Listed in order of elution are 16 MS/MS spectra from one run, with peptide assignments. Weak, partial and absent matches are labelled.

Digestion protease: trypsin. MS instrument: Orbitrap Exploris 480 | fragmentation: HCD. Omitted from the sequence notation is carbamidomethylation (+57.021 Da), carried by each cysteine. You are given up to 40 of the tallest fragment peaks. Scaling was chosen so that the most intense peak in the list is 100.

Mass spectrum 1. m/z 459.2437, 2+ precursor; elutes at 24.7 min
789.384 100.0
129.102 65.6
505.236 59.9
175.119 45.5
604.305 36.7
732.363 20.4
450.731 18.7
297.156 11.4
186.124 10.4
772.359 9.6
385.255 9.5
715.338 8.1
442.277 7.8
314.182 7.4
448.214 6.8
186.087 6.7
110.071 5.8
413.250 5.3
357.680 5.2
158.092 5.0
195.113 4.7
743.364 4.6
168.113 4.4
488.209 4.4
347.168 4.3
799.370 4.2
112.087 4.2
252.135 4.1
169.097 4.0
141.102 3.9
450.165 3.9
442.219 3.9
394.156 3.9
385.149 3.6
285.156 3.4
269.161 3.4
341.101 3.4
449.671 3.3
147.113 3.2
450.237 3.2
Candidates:
1) KGQVGTGDR (confidence 0.99)
Molecular formula: C36H64N14O14 | Order not shown by the fragments: G7-D8
Identified fragments:
* 112.087 = R-NH3 immonium
* 158.092 = y1-NH3
* 168.113 = b2-H2O
* 169.097 = b2-NH3
* 175.119 = y1
* 186.087 = internal-GQ
* 186.124 = b2
* 285.156 = internal-GQV
* 297.156 = b3-NH3
* 314.182 = b3
* 347.168 = y3
* 357.680 = y7-H2O++
* 385.255 = a4
* 413.250 = b4
* 448.214 = y4
* 450.237 = prec-H2O++
* 450.731 = prec-NH3++
* 488.209 = y5-NH3
* 505.236 = y5
* 604.305 = y6
* 715.338 = y7-NH3
* 732.363 = y7
* 743.364 = b8
* 772.359 = y8-NH3
* 789.384 = y8

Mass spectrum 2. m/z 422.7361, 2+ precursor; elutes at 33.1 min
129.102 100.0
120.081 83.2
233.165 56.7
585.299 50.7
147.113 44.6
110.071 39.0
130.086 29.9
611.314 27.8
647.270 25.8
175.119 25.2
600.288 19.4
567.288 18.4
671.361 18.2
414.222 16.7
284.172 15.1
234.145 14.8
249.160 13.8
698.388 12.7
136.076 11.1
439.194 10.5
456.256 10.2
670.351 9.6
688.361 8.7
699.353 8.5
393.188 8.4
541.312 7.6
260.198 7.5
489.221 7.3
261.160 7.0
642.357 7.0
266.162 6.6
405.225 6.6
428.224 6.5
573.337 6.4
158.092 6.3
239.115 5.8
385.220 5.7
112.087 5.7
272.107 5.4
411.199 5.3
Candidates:
1) RDGVLER (confidence 0.90)
Molecular formula: C34H61N13O12 | Order not shown by the fragments: G3-V4
Identified fragments:
* 112.087 = R-NH3 immonium
* 158.092 = y1-NH3
* 175.119 = y1
* 411.199 = b4-NH3
* 414.222 = prec-NH3++
* 428.224 = b4
* 541.312 = b5
* 573.337 = y5
* 642.357 = a6
* 670.351 = b6
* 688.361 = y6

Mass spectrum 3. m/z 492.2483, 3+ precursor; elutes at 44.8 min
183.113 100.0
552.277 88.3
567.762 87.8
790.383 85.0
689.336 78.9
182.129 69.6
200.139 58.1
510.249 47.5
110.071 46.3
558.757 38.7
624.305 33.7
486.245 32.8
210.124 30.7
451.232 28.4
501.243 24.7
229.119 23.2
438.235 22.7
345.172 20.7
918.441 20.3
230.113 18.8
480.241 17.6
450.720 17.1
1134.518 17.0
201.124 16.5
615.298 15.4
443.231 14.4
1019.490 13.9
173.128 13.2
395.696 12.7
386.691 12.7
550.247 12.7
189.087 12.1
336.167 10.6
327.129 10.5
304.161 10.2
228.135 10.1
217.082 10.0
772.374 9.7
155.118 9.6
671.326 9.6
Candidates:
1) QVIDTQTHTFRE (confidence 0.99)
Molecular formula: C63H99N19O22 | Order not shown by the fragments: Q1-V2, R11-E12
Identified fragments:
* 110.071 = H immonium
* 189.087 = internal-DT-CO
* 200.139 = a2
* 201.124 = internal-ID-CO
* 210.124 = b2-H2O
* 217.082 = internal-DT
* 228.135 = b2
* 229.119 = internal-ID
* 230.113 = internal-TQ
* 304.161 = y2
* 336.167 = y5-H2O++
* 345.172 = y5++
* 386.691 = y6-H2O++
* 395.696 = y6++
* 438.235 = b4-H2O
* 450.720 = y7-H2O++
* 451.232 = y3
* 486.245 = prec-H2O+++
* 501.243 = y8-H2O++
* 510.249 = y8++
* 552.277 = y4
* 558.757 = y9-H2O++
* 567.762 = y9++
* 615.298 = y10-H2O++
* 624.305 = y10++
* 671.326 = y5-H2O
* 689.336 = y5
* 772.374 = y6-H2O
* 790.383 = y6
* 918.441 = y7
* 1019.490 = y8
* 1134.518 = y9

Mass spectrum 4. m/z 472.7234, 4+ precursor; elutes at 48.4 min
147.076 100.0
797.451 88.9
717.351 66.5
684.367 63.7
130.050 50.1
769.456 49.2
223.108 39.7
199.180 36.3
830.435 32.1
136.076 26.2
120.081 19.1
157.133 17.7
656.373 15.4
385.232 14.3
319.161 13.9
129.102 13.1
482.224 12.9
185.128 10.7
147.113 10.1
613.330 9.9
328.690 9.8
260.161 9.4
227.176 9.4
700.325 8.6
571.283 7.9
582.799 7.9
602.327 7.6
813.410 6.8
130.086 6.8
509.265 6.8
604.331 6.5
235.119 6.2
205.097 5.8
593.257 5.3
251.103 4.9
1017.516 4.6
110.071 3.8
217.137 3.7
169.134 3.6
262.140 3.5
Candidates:
1) ALMPHVHAYEEQYGDK (confidence 0.90)
Molecular formula: C84H122N22O26S | Order not shown by the fragments: A1-L2, M3-Q12
Identified fragments:
* 110.071 = H immonium
* 129.102 = y1-H2O
* 130.086 = y1-NH3
* 136.076 = Y immonium
* 147.113 = y1
* 157.133 = a2
* 185.128 = b2
* 262.140 = y2
* 319.161 = y3
* 482.224 = y4
* 593.257 = y5-NH3

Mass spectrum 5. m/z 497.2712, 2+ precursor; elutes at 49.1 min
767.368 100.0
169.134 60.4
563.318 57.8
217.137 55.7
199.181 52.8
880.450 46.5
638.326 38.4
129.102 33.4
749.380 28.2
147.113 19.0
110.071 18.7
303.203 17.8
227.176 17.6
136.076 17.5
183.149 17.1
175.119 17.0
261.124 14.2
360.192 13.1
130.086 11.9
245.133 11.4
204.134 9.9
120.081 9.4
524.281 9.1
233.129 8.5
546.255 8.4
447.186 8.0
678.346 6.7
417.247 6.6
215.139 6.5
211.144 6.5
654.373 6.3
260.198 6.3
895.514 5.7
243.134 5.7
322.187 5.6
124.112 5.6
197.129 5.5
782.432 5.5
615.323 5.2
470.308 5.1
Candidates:
1) ILENTTFR (confidence 0.99)
Molecular formula: C44H72N12O14 | Order not shown by the fragments: none
Identified fragments:
* 120.081 = F immonium
* 175.119 = y1
* 199.181 = a2
* 227.176 = b2
* 322.187 = y2
* 524.281 = y4
* 638.326 = y5
* 767.368 = y6
* 880.450 = y7
Probable second peptide in the scan: IMADPYVGK, charge 2, m/z 497.26; its peaks: y1 147.113, y2 204.134, b2 245.133, y3 303.203, y5 563.318, y6 678.346, y7 749.380

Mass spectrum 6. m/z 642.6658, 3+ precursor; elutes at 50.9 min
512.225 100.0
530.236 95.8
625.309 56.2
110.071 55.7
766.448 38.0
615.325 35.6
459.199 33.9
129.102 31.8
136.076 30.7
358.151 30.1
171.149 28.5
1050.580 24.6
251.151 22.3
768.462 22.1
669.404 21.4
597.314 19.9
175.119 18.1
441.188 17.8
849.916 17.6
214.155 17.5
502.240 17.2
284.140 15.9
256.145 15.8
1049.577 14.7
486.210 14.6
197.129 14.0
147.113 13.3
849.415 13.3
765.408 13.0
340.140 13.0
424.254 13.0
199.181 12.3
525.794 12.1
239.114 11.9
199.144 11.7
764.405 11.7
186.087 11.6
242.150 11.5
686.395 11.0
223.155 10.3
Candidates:
1) VVYDGSNGAASHVGPQVLR (confidence 0.60)
Identified fragments:
* 110.071 = H immonium
* 136.076 = Y immonium
* 171.149 = a2
* 175.119 = y1
* 199.144 = b2
* 669.404 = y6
* 768.462 = y7

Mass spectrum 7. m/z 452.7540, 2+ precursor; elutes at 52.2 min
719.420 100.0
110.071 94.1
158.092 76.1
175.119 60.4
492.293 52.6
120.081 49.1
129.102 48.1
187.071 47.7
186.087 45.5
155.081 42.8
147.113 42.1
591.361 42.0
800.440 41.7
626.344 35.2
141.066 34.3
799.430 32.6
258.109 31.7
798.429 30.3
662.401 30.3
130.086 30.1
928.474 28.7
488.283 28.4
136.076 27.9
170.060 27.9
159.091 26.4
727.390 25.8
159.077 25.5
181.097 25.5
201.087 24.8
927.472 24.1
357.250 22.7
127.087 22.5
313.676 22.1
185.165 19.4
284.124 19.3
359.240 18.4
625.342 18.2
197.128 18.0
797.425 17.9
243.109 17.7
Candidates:
1) NAGAVFLGR (confidence 0.99)
Molecular formula: C40H65N13O11 | Order not shown by the fragments: N1-A2, F6-G8
Identified fragments:
* 120.081 = F immonium
* 158.092 = a2
* 175.119 = y1
* 186.087 = b2
* 243.109 = b3
* 492.293 = y4
* 591.361 = y5
* 662.401 = y6
* 719.420 = y7

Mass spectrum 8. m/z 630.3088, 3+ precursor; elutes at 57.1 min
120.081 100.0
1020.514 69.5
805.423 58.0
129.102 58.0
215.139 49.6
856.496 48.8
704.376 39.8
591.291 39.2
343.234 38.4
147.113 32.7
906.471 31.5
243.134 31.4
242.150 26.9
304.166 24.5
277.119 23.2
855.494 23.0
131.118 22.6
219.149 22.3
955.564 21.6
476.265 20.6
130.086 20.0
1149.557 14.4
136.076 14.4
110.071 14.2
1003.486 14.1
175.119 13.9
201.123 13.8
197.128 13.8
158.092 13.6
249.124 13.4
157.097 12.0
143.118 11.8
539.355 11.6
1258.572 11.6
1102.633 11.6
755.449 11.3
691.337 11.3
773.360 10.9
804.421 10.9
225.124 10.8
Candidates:
1) IQFEIGAEDIHM(+15.99)NVEK (confidence 0.90)
Molecular formula: C82H129N21O28S | Order not shown by the fragments: I1-Q2, F3-I5, G6-I10, H11-E15
Identified fragments:
* 110.071 = H immonium
* 120.081 = F immonium
* 129.102 = y1-H2O
* 130.086 = y1-NH3
* 147.113 = y1
* 225.124 = b2-NH3
* 242.150 = b2
* 773.360 = y6
* 1258.572 = y11

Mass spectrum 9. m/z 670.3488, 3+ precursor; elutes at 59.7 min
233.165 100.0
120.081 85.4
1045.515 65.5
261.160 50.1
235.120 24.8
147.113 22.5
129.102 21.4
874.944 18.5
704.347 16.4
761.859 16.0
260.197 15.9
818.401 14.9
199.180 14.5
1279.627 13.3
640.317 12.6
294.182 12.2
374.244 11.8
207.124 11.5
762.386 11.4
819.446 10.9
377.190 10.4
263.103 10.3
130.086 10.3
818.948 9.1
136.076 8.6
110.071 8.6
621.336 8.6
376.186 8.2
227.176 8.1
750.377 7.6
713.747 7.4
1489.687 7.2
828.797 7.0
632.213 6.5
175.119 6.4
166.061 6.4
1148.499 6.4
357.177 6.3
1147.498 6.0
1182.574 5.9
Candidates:
1) FILLDGAPHPADSNTAEIK (confidence 0.99)
Molecular formula: C90H141N23O29 | Order not shown by the fragments: F1-I2, G6-A7, P10-E17
Identified fragments:
* 110.071 = H immonium
* 120.081 = F immonium
* 129.102 = y1-H2O
* 130.086 = y1-NH3
* 147.113 = y1
* 199.180 = internal-IL-CO
* 207.124 = internal-PH-CO
* 227.176 = internal-IL
* 233.165 = a2
* 235.120 = internal-PH
* 260.197 = y2
* 261.160 = b2
* 357.177 = internal-LDGA
* 374.244 = b3
* 640.317 = y12++
* 704.347 = y14++
* 761.859 = y15++
* 818.401 = y16++
* 874.944 = y17++
* 1045.515 = y10
* 1182.574 = y11
* 1279.627 = y12

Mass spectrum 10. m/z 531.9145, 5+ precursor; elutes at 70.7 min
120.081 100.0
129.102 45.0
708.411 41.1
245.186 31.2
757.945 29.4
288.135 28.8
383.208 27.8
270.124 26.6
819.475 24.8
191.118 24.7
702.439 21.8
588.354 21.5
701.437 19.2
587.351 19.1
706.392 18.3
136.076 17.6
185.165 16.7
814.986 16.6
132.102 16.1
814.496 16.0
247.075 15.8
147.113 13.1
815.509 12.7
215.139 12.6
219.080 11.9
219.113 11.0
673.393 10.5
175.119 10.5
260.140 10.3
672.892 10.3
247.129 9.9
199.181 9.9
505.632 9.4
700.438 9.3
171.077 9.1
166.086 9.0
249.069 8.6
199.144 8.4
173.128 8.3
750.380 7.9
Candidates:
1) FAELKPAATVIVATVRALKMNGGVAK (confidence 0.60)
Identified fragments:
* 120.081 = F immonium
* 129.102 = y1-H2O
* 147.113 = y1
* 191.118 = a2
* 219.113 = b2
* 505.632 = y15+++
* 672.892 = y13++
* 673.393 = y13++ iso1
* 708.411 = y14++
* 757.945 = y15++

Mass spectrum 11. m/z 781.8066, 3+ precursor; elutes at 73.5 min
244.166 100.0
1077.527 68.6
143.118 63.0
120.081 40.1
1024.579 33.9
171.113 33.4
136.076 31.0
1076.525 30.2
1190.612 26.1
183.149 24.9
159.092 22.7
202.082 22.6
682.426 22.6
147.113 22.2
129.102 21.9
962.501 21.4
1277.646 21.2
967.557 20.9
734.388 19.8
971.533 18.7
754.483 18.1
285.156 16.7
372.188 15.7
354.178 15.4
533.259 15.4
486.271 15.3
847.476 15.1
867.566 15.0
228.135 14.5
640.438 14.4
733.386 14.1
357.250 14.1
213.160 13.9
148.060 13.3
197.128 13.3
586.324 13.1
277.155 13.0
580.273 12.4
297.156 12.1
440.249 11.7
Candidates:
1) RVVVIDVGEGPLELINPVIIAK (confidence 0.45)
2) RVVVIDVGEGPIELINPVIIAK (confidence 0.45)
Identified fragments, taking the likeliest candidate:
* 120.081 = b2-NH3++
* 129.102 = y1-H2O
* 147.113 = y1
* 640.438 = y6
* 682.426 = b6
* 754.483 = y7
* 867.566 = y8
* 967.557 = b9
* 1024.579 = b10

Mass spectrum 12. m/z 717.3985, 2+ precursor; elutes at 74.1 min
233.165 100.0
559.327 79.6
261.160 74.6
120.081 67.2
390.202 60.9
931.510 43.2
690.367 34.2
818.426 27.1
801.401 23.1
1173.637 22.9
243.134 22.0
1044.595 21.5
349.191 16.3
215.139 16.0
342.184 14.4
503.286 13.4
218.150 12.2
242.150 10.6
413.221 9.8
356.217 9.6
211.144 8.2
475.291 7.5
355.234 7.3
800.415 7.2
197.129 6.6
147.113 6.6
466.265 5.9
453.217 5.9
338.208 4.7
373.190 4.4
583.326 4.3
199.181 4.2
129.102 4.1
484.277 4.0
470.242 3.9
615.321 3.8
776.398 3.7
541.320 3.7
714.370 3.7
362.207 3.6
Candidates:
1) FLEIIQMPLMAK (confidence 0.99)
Molecular formula: C67H112N14O16S2 | Order not shown by the fragments: F1-L2, P8-L9
Identified fragments:
* 120.081 = F immonium
* 129.102 = y1-H2O
* 147.113 = y1
* 211.144 = internal-PL
* 215.139 = internal-LE-CO
* 218.150 = y2
* 233.165 = a2
* 242.150 = internal-IQ
* 243.134 = internal-LE
* 261.160 = b2
* 338.208 = internal-LEI-H2O
* 342.184 = internal-MPL
* 349.191 = y3
* 355.234 = internal-IIQ
* 356.217 = internal-LEI
* 362.207 = a3
* 373.190 = internal-IQM
* 390.202 = b3
* 413.221 = internal-PLMA
* 470.242 = internal-IQMP
* 475.291 = a4
* 484.277 = internal-EIIQ
* 503.286 = b4
* 559.327 = y5
* 690.367 = y6
* 801.401 = y7-NH3
* 818.426 = y7
* 931.510 = y8
* 1044.595 = y9
* 1173.637 = y10

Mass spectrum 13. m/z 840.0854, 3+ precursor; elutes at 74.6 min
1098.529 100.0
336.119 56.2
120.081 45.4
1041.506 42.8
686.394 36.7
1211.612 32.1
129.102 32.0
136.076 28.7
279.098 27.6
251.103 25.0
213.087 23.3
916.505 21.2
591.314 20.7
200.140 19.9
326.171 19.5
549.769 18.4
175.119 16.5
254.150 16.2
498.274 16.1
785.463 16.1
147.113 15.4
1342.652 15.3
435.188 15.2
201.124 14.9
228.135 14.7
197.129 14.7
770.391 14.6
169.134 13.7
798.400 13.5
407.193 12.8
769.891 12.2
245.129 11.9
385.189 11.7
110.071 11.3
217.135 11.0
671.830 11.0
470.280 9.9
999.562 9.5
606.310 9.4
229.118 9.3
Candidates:
1) DYGVFDILGPVMIGPSSSHTAGAAR (confidence 0.90)
Molecular formula: C111H172N30O35S | Order not shown by the fragments: D1-Y2, F5-L8, P10-V11, P15-S17, S18-A24
Identified fragments:
* 110.071 = H immonium
* 120.081 = F immonium
* 136.076 = Y immonium
* 169.134 = internal-PV-CO
* 175.119 = y1
* 197.129 = internal-PV
* 201.124 = internal-DI-CO
* 229.118 = internal-DI
* 251.103 = a2
* 254.150 = internal-GPV
* 279.098 = b2
* 336.119 = b3
* 385.189 = internal-GPVM
* 407.193 = a4
* 435.188 = b4
* 498.274 = internal-PVMIG
* 549.769 = y12++
* 606.310 = y13++
* 671.830 = y14++
* 769.891 = y16++
* 770.391 = y8
* 798.400 = y17++
* 1041.506 = y11
* 1098.529 = y12
* 1211.612 = y13
* 1342.652 = y14

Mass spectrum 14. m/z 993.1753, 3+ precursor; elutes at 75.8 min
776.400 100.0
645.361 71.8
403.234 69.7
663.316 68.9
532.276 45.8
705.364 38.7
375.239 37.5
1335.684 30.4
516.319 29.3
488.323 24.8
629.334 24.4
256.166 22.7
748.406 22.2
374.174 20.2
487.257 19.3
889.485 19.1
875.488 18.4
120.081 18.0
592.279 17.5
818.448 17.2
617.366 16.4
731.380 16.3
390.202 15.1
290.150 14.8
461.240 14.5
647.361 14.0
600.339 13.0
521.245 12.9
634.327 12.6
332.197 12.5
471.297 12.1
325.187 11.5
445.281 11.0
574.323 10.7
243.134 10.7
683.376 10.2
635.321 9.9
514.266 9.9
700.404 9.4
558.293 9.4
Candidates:
1) LTQQPNIISFAGGM(+15.99)PAPESFPIEEFIK (confidence 0.60)
Identified fragments:
* 120.081 = F immonium
* 325.187 = b3-H2O
* 875.488 = y7
* 1335.684 = y11

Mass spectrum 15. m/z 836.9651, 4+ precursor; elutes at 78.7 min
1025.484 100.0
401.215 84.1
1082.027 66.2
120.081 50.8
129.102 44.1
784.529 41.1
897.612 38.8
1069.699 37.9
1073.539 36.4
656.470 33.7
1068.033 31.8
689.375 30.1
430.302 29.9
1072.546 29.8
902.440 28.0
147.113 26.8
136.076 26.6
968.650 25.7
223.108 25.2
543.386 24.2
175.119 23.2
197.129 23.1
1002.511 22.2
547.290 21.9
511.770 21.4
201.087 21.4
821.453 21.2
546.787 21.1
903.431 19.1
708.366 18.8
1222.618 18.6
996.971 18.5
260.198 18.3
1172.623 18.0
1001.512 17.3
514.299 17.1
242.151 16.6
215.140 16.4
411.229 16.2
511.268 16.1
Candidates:
1) LGGEQSGHIIFLDHNTTGDGLLTALQLLAVLK (confidence 0.90)
Molecular formula: C150H246N40O46 | Order not shown by the fragments: L1-D19, A29-V30
Identified fragments:
* 120.081 = F immonium
* 129.102 = y1-H2O
* 147.113 = y1
* 197.129 = internal-LT-H2O
* 215.140 = internal-LT
* 242.151 = internal-LQ
* 260.198 = y2
* 430.302 = y4
* 543.386 = y5
* 656.470 = y6
* 784.529 = y7
* 897.612 = y8
* 902.440 = b17-NH3++
* 968.650 = y9
* 996.971 = b19++
* 1025.484 = b20++
* 1069.699 = y10
* 1082.027 = b21++

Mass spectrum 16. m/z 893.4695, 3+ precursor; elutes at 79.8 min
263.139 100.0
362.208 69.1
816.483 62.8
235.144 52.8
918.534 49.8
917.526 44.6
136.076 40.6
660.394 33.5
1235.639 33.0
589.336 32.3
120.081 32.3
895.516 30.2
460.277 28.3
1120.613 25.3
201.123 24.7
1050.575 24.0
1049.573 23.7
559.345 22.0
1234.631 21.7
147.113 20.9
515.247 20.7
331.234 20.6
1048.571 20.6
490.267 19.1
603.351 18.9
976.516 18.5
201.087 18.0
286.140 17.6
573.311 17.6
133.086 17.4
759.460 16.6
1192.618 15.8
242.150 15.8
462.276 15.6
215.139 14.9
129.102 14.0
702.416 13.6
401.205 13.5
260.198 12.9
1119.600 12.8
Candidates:
1) VYVVGAISDAVAAEVDAMTGVTVEALK (confidence 0.99)
Molecular formula: C118H196N28O40S | Order not shown by the fragments: V1-Y2, V4-A6, S8-V15
Identified fragments:
* 129.102 = y1-H2O
* 136.076 = Y immonium
* 147.113 = y1
* 201.087 = internal-AE
* 201.123 = internal-IS
* 235.144 = a2
* 242.150 = internal-GAI
* 260.198 = y2
* 263.139 = b2
* 286.140 = internal-DAV
* 331.234 = y3
* 362.208 = b3
* 401.205 = internal-TVEA
* 460.277 = y4
* 559.345 = y5
* 589.336 = b6
* 660.394 = y6
* 702.416 = b7
* 759.460 = y7
* 816.483 = y8
* 917.526 = y9
* 918.534 = y9 iso1
* 1048.571 = y10
* 1049.573 = y10 iso1
* 1050.575 = y10 iso2
* 1119.600 = y11
* 1234.631 = y12
* 1235.639 = y12 iso1